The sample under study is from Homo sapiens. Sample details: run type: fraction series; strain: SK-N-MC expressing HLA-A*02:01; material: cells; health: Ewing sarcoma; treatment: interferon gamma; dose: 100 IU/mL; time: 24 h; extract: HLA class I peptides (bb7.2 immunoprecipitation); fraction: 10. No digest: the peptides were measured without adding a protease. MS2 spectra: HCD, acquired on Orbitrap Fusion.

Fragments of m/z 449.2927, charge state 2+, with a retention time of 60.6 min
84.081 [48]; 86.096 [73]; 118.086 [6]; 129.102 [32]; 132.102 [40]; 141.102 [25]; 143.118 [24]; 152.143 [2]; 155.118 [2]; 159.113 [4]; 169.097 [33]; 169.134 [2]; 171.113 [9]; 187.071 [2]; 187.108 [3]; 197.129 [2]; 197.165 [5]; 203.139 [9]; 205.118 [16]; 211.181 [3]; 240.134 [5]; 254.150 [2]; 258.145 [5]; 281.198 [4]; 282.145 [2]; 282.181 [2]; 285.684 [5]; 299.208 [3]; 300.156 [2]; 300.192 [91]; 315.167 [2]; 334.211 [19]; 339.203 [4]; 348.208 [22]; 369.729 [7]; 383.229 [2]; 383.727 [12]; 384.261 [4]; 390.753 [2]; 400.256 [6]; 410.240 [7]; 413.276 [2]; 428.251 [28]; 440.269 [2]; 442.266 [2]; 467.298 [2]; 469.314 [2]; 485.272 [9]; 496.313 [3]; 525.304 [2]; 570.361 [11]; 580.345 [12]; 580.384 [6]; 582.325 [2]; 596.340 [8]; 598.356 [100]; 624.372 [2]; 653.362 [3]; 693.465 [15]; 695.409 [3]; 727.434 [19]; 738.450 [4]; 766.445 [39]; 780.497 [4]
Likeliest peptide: KLAAPVISV
Probability: 0.55
Alternative assignments: KQLPILSV, 0.40
Measured neutral mass: 896.571 Da
Interpreted peaks for the leading candidate: immonium K-NH3 84.081, immonium L/I 86.096, y1 118.086, y2-H2O 187.108, y2 205.118, internal-AAP 240.134, b6-NH3 2+ 282.181, y3-H2O 300.192, internal-AAPV 339.203, b4 384.261, b8 2+ 390.753, y5-H2O 496.313, b6 580.384, b7 693.465, b8 780.497